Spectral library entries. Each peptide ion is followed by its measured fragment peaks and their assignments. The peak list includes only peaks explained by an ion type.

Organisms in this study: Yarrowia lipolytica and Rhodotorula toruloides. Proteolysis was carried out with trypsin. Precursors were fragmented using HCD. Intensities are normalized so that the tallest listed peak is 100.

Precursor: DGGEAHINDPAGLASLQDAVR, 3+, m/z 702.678
143.117:5 = internal GL-CO
171.111:4 = internal GL
175.118:8 = y1
226.117:3 = internal PAG
242.148:3 = internal LQ
274.186:4 = y2
345.223:10 = y3
351.199:3 = y6++
394.715:3 = y7++
421.229:3 = y8-H2O++
430.234:4 = y8++
455.188:7 = b9++
460.250:17 = y4
494.709:3 = b10-H2O++
495.201:4 = b10-NH3++
503.714:11 = b10++
506.281:2 = y10-H2O++
530.228:3 = b11-H2O++
539.232:13 = b11++
558.739:6 = b12-H2O++
559.232:7 = b12-NH3++
567.215:4 = b6
567.744:46 = b12++
571.284:3 = y5-NH3
588.309:50 = y5
599.332:6 = y12++
615.281:4 = b13-H2O++
615.775:4 = b13-NH3++
624.285:34 = b13++
650.799:3 = b14-H2O++
659.804:14 = b14++
680.301:7 = b7
694.316:9 = b15-H2O++
696.674:7 = prec-H2O+++
770.415:3 = y15++
771.400:3 = y7-NH3
788.425:100 = y7
794.343:9 = b8
841.449:8 = y8-H2O
859.463:91 = y8
891.360:8 = b9-H2O
909.369:45 = b9
972.546:9 = y9
1011.558:4 = y10-H2O
1029.567:31 = y10
1077.458:20 = b11
1100.604:5 = y11
1116.471:2 = b12-H2O
1117.453:4 = b12-NH3
1134.479:87 = b12
1247.564:14 = b13
1318.601:6 = b14
1387.620:5 = b15-H2O
Reliability: firm, 99%

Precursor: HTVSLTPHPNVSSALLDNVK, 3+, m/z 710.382
110.070:32 = imm. H
129.101:3 = y1-H2O
130.085:3 = y1-NH3
147.112:7 = y1
207.123:4 = internal PH-CO
211.117:3 = a2
212.102:7 = internal PN
221.102:3 = b2-H2O
235.117:6 = internal PH
239.113:24 = b2
246.180:4 = y2
311.171:5 = b6-H2O++
338.180:3 = b3
360.222:6 = y3
428.228:5 = b8-H2O++
437.231:9 = b8++
475.250:5 = y4
533.774:4 = b10-H2O++
542.779:3 = b10++
588.334:3 = y5
592.316:3 = b11++
621.335:7 = b6-H2O
628.845:23 = y12++
639.343:7 = b6
697.373:5 = y13++
701.415:3 = y6
704.380:100 = prec-H2O+++
705.860:8 = b14-H2O++
714.865:11 = b14++
736.401:4 = b7
745.902:11 = y14++
762.408:4 = b15-H2O++
771.407:14 = b15++
796.423:4 = y15++
827.942:3 = b16++
845.463:4 = a8
855.449:8 = b8-H2O
859.486:6 = y8
873.457:13 = b8
876.459:6 = b17-H2O++
885.463:10 = b17++
896.483:17 = y17++
933.475:5 = b18-H2O++
937.005:3 = y18-H2O++
942.484:10 = b18++
946.018:42 = y18++
987.538:3 = y19-H2O++
996.541:28 = y19++
1045.588:7 = y10
1159.632:6 = y11
1256.684:32 = y12
1490.801:6 = y14
Reliability: firm, 99%

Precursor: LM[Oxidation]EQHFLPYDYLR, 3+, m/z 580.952
110.070:7 = imm. H
120.080:23 = imm. F
136.075:11 = imm. Y
175.118:4 = y1
261.126:4 = b2
328.146:10 = b5++
401.681:22 = b6++
413.708:35 = y6++
451.266:8 = y3
458.220:3 = b7++
566.292:13 = y4
612.312:7 = y9++
655.291:20 = b5
729.356:18 = y5
731.859:7 = y11-H2O++
738.355:5 = b6-CH4SO
740.863:9 = y11++
802.356:22 = b6
814.382:23 = y12++
826.409:100 = y6
915.438:16 = b7
939.496:14 = y7
1086.568:7 = y8
Reliability: firm, 99%

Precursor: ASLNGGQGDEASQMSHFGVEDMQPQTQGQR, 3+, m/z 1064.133
254.149:18 = b3-H2O
360.200:10 = y3
386.202:8 = b4
407.713:9 = y7++
589.299:10 = y5
611.275:6 = b7-NH3
814.415:100 = y7
942.484:14 = y8
1052.472:8 = y18++
1058.142:8 = prec-H2O+++
1058.448:16 = prec-NH3+++
1073.510:26 = y9
1095.985:21 = y19++
1131.508:16 = y20++
1188.542:9 = y10
1196.016:21 = y21++
1253.533:13 = y22++
1273.529:7 = y23-NH3++
1282.047:65 = y23++
1317.580:20 = y11
1337.553:16 = y24-NH3++
1374.588:26 = y25++
1394.604:9 = y26-NH3++
1403.101:60 = y26++
1451.601:11 = y27-NH3++
1460.112:23 = y27++
1473.658:25 = y13
1620.749:14 = y14
Reliability: firm, 99%